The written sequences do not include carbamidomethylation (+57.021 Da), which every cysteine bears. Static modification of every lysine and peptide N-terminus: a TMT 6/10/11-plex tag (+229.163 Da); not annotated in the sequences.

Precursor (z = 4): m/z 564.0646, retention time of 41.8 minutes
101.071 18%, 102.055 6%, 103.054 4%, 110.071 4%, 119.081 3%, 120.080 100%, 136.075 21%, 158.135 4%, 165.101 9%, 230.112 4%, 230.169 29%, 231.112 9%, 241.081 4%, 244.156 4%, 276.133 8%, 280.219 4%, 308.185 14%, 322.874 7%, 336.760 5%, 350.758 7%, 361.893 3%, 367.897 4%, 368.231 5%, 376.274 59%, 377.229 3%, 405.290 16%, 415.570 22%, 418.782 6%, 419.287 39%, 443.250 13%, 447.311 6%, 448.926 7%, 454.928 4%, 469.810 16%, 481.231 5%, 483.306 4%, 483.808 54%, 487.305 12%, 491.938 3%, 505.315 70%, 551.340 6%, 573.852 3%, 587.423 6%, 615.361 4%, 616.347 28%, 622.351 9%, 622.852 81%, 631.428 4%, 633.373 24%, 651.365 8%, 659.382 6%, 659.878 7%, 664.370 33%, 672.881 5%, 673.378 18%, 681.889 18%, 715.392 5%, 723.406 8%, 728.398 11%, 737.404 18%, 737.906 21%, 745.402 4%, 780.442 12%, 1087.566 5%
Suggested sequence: KLHEYN(deam)TQFQEK, 95%
PTMs: deamidation on N6 | Formula: C94[13C]12H164N21[15N]3O29 | Theoretical neutral mass: 2252.2410 Da | Matched intensity: 77% | Bonds covered: 11 of 11 | Species: Mus musculus | Measured neutral mass: 2252.229 Da
Marked peaks: 120.080 is immonium F | 622.852 is b6²⁺ | 505.315 is y2 | 376.274 is y1 | 483.808 is b4²⁺ | 419.287 is b3²⁺ | 664.370 is b7-H2O²⁺ | 230.169 is cleaved tag | 616.347 is y3-NH3 | 633.373 is y3 | 415.570 is b6³⁺ | 737.906 is b8²⁺ iso1 | 136.075 is immonium Y | 737.404 is b8²⁺ | 101.071 is immonium Q | 673.378 is b7²⁺ | 308.185 is y3-H2O²⁺ | 780.442 is y4 | 487.305 is y2-H2O | 728.398 is b8-H2O²⁺ | 276.133 is int QF | 322.874 is b4³⁺ | 350.758 is b2²⁺ | 587.423 is b1 | 102.055 is immonium E | 110.071 is immonium H | 230.112 is int TQ | 615.361 is y3-H2O | 244.156 is y2-H2O²⁺ | 377.229 is b5³⁺ | 491.938 is b8³⁺

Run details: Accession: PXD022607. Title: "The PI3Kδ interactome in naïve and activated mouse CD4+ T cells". The material is from Mus musculus. Recorded for this sample: material: CD4+ T cell blasts; extract: streptavidin affinity purification; mixed: p110δ-AviTag vs control pull-down, unstimulated vs TCR-stimulated. Protein cleavage by trypsin. Which instrument and fragmentation? Q Exactive Plus and HCD.